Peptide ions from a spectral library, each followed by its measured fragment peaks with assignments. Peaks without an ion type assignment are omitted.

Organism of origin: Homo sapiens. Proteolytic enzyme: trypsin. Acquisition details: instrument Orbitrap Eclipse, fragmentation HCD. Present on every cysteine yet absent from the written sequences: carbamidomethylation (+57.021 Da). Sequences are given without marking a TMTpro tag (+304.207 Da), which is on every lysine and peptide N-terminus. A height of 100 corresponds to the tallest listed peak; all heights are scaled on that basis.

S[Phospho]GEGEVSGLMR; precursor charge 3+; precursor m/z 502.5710
158.092(5%) y1-NH3,
159.076(4%) internal GE-CO,
175.119(17%) y1,
187.071(15%) internal GE,
187.107(5%) internal VS,
258.144(10%) internal SGL,
289.132(15%) y2-NH3,
305.214(9%) tag ion,
306.159(8%) y2,
402.216(3%) y3-NH3,
419.243(6%) y3,
431.257(35%) b2-H3PO4,
459.237(3%) y4-NH3,
476.264(37%) y4,
545.285(3%) y5-H2O,
546.269(4%) y5-NH3,
560.299(27%) b3-H3PO4,
563.296(100%) y5,
617.320(29%) b4-H3PO4,
644.354(4%) y6-H2O,
658.276(6%) b3,
662.365(62%) y6,
715.297(7%) b4,
746.362(41%) b5-H3PO4,
791.405(4%) y7,
816.344(2%) a5,
844.339(12%) b5,
848.426(7%) y8
How sure: near certain, 99%

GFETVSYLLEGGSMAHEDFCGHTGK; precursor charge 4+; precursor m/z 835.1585
110.071(42%) imm(H),
136.075(86%) imm(Y),
239.113(16%) internal HT,
305.213(10%) tag ion,
382.134(10%) internal HED,
451.318(20%) y1,
463.250(26%) internal VSYL,
508.340(66%) y2,
509.304(19%) b2,
609.387(41%) y3,
638.346(61%) b3,
677.819(9%) y9++,
721.382(31%) b4-H2O,
739.393(68%) b4,
746.347(25%) y10++,
746.448(11%) y4,
781.868(17%) y11++,
803.468(16%) y5,
838.461(37%) b5,
907.482(100%) b6-H2O,
919.416(15%) y14++,
925.492(52%) b6,
947.924(27%) y15++,
963.500(11%) y6,
1003.439(10%) y16-H2O++,
1003.944(18%) y16-H2O++ isotope,
1012.446(13%) y16++,
1068.985(11%) y17++,
1069.488(16%) y17++ isotope,
1070.544(26%) b7-H2O,
1088.555(34%) b7,
1110.562(10%) y7,
1201.639(19%) b8,
1225.589(13%) y8
How sure: near certain, 99%

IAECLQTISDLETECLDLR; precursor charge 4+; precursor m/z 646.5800
175.118(21%) y1,
288.202(100%) y2,
305.213(15%) tag ion,
418.297(49%) b1,
489.335(35%) b2,
618.377(45%) b3,
676.342(64%) y5,
750.409(19%) a4,
778.405(42%) b4,
805.384(21%) y6,
891.491(26%) b5,
906.429(45%) y7
How sure: near certain, 99%

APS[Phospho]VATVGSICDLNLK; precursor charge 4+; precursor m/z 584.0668
173.092(4%) internal AT,
173.128(13%) internal TV-CO,
183.112(4%) internal TV-H2O,
200.139(5%) internal LN-CO,
201.123(12%) internal TV,
228.134(4%) internal LN,
240.134(7%) internal TVG-H2O,
258.144(3%) internal TVG,
276.064(24%) internal CD,
305.214(11%) tag ion,
348.256(8%) a1,
376.251(74%) b1,
389.148(14%) internal ICD,
451.319(100%) y1,
503.191(3%) internal CDLN,
542.325(42%) b3-H3PO4,
564.403(40%) y2,
641.393(36%) b4-H3PO4,
661.420(20%) y3-NH3,
678.446(32%) y3,
712.430(26%) b5-H3PO4,
774.503(4%) y4-NH3,
791.529(6%) y4,
810.401(5%) b5,
813.477(16%) b6-H3PO4,
889.530(4%) y5-NH3,
893.443(10%) b6-H2O,
906.556(6%) y5,
912.545(4%) b7-H3PO4,
1066.585(5%) y6
How sure: near certain, 99%

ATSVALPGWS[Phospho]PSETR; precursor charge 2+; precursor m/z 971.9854
175.118(27%) y1,
276.166(55%) y2,
305.214(19%) tag ion,
348.256(22%) a1,
376.251(63%) b1,
405.208(8%) y3,
477.298(23%) b2,
546.321(8%) b3-H2O,
564.330(39%) b3,
571.281(8%) y5-H2O,
589.292(100%) y5,
635.404(16%) a4,
645.388(9%) b4-H2O,
658.314(10%) y6-H3PO4,
663.399(42%) b4,
734.436(100%) b5,
819.523(7%) a6,
844.393(7%) y7-H3PO4,
847.519(68%) b6,
998.466(58%) y9-H3PO4,
1111.548(7%) y10-H3PO4,
1182.586(10%) y11-H3PO4
How sure: near certain, 99%

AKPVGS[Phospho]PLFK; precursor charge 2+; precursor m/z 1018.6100
305.213(79%) tag ion,
348.255(17%) a1,
376.250(39%) b1,
451.319(78%) y1,
598.387(41%) y2,
711.471(9%) y3,
780.557(31%) a2,
808.550(100%) b2,
877.544(7%) y5-H3PO4,
934.565(21%) y6-H3PO4,
935.568(22%) y6-H3PO4 isotope,
976.677(16%) a4,
1004.672(22%) b4,
1005.675(26%) b4 isotope,
1061.693(14%) b5
How sure: near certain, 98%